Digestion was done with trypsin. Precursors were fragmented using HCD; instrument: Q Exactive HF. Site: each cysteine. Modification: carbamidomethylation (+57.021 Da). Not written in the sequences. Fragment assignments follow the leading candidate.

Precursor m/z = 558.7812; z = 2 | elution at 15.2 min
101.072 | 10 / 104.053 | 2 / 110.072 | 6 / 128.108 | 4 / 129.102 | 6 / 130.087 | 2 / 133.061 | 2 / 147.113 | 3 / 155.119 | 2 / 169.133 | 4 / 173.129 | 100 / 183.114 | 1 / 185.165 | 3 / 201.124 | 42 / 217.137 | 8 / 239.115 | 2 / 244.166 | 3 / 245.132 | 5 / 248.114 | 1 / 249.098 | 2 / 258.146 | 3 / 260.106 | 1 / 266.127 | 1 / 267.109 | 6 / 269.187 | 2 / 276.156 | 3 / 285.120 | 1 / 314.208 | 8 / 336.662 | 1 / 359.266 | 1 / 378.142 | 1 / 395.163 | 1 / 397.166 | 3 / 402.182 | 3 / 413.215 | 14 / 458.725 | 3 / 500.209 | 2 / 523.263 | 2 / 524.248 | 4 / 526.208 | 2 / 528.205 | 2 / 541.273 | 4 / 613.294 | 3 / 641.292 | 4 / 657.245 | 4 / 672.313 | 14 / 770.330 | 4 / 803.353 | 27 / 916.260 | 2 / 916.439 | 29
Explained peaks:
- imm Q, 101.072
- imm M, 104.053
- imm H, 110.072
- y1-H2O, 129.102
- y1-NH3, 130.087
- y1, 147.113
- a2, 173.129
- b2-H2O, 183.114
- b2, 201.124
- int. IM-CO, 217.137
- int. HE-CO, 239.115
- int. IM, 245.132
- int. HE-H2O, 249.098
- y2-H2O, 258.146
- int. MQ, 260.106
- int. QH, 266.127
- int. HE, 267.109
- y2, 276.156
- b3, 314.208
- y5++, 336.662
- int. MQH, 397.166
- y6++, 402.182
- y3, 413.215
- y7++, 458.725
- y4-H2O, 523.263
- y4-NH3, 524.248
- int. MQHE, 526.208
- int. MMQH, 528.205
- y4, 541.273
- y5, 672.313
- y6, 803.353
- y7, 916.439
Sequence: TVIMMQHEK, confident
PTMs: none | Formula: C47H81N13O14S2 | Matched intensity: 88% | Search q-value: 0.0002 | Precursor neutral mass: 1115.548 Da | Cleavage: one end was not made by the enzyme | Order not fixed by the main ion series: T1-V2